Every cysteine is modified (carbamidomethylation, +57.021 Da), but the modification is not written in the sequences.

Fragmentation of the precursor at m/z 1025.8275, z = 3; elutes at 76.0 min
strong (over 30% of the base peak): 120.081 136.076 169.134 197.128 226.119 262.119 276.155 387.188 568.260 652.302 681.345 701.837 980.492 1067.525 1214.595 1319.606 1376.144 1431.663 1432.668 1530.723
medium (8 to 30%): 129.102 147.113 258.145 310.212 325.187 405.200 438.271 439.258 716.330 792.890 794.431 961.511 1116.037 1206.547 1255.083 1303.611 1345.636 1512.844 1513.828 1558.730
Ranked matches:
* GAPVLEFMGDREEVLSMFSGEILYEEK	0.99
Modified residues: none
Calculated monoisotopic mass: 3074.4617 Da
Backbone bonds with an ion: 18 of 26
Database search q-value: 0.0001
Order not shown by the fragments: G1-P3, F7-M8, G9-E13, G20-E21
Peaks accounted for: {"int PV-CO": 169.134, "y4": 568.260, "int PV": 197.128, "y9": 1067.525, "y10": 1214.595, "y12": 1432.668, "y8": 980.492, "imm. F": 120.081, "y5": 681.345, "y22^2": 1319.606, "b3": 226.119, "y3-H2O": 387.188, "y23^2": 1376.144, "b13": 1431.663, "imm. Y": 136.076, "y2": 276.155, "b14": 1530.723, "int PVL": 310.212, "b4": 325.187, "y1-H2O": 129.102, "y21^2": 1255.083, "y11": 1345.636, "int PVLE": 439.258, "y2-H2O": 258.145, "y6": 794.431, "y3": 405.200, "y1": 147.113, "y19^2": 1116.037, "b13^2": 716.330, "b5": 438.271}

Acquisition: The proteins had been digested by trypsin. Instrument: Orbitrap Exploris 480 (fragmentation by HCD).